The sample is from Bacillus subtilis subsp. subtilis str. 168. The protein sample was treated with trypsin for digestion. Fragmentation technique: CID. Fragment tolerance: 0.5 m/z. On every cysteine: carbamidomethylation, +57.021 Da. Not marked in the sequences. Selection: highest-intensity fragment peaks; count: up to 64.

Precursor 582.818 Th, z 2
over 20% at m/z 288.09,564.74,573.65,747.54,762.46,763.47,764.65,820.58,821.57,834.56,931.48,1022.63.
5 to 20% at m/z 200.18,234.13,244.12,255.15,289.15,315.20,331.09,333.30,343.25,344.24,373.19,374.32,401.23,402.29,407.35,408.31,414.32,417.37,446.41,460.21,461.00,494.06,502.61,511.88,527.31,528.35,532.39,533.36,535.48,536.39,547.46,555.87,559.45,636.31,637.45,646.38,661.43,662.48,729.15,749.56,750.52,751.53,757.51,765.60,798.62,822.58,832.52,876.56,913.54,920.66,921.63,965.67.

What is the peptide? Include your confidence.
AAGMSTSLLVSK - secure, 99%

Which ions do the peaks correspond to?
200.18 = b3, 234.13 = y2, 331.09 = b4, 333.30 = y3, 446.41 = y4, 511.88 = y10(2+), 547.46 = y11(2+), 559.45 = y5, 573.65 = p-H2O(2+), 646.38 = y6, 747.54 = y7, 832.52 = b9, 834.56 = y8, 913.54 = b10-H2O, 931.48 = b10, 965.67 = y9, 1022.63 = y10

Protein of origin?
Lichenan-specific phosphotransferase enzyme IIB component (licB, P46318), residues 8 to 19.

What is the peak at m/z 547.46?
m/z 547.46 is identified as y11(2+), representing the last 11 residues (AGMSTSLLVSK), charge 2+.